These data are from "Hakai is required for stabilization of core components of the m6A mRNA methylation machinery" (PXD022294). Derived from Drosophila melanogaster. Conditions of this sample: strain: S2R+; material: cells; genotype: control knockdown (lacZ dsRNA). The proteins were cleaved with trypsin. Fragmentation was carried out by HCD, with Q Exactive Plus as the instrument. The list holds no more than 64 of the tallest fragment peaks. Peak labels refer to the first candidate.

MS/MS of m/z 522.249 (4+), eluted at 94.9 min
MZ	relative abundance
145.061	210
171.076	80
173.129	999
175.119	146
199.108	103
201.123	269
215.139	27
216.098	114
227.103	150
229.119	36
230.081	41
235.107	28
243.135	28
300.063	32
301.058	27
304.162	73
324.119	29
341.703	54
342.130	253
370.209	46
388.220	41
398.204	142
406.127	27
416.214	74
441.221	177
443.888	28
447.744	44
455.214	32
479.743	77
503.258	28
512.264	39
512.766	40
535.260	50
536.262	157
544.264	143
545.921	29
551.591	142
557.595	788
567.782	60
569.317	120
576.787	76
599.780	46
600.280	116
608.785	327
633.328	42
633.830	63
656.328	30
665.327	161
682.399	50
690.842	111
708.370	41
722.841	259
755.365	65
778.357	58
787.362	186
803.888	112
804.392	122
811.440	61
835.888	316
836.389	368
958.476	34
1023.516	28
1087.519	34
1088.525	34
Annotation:
175.119 → y1 +R
304.162 → y2 +E
441.221 → y3 +H
569.317 → y4 +K
682.399 → y5 +I
341.703 → y5(2+)
811.440 → y6 +E
958.476 → y7 +M[+15.9949]
479.743 → y7(2+)
1087.519 → y8 +E
544.264 → y8(2+)
608.785 → y9(2+) +E
665.327 → y10(2+) +L
443.888 → y10(3+)
722.841 → y11(2+) +D
787.362 → y12(2+) +E
835.888 → y13(2+) +P
557.595 → y13(3+)
600.280 → y15(3+) +GA
201.123 → b2 +SL
416.214 → b5 +SGA
447.744 → y7-64(2+)
1023.516 → y8-64
512.264 → y8-64(2+)
535.260 → y8-18(2+)
576.787 → y9-64(2+)
599.780 → y9-18(2+)
633.328 → y10-64(2+)
656.328 → y10-18(2+)
690.842 → y11-64(2+)
755.365 → y12-64(2+)
778.357 → y12-18(2+)
803.888 → y13-64(2+)
398.204 → b5-18
173.129 → a2
388.220 → a5
145.061 → internal-SG
199.108 → internal-PE-28
215.139 → internal-LE-28
216.098 → internal-SGA
227.103 → internal-PE
229.119 → internal-DL
243.135 → internal-LE
324.119 → internal-PED-18
342.130 → internal-PED
406.127 → internal-EEM[+15.9949]
455.214 → internal-PEDL
512.766 → y8-64(2+) 13C
633.830 → y10-64(2+) 13C
804.392 → y13-64(2+) 13C
836.389 → y13(2+) 13C
1088.525 → y8 13C
Proposed peptide: SLSGAPEDLEEM[+15.9949]EIKHER (confidence 99%)
Modified residues: oxidation on M12 | Chemical formula: C86H140N24O34S | Calculated mass: 2084.9684 Da | Share of listed intensity explained: 91% | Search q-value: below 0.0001 | Precursor neutral mass: 2084.967 Da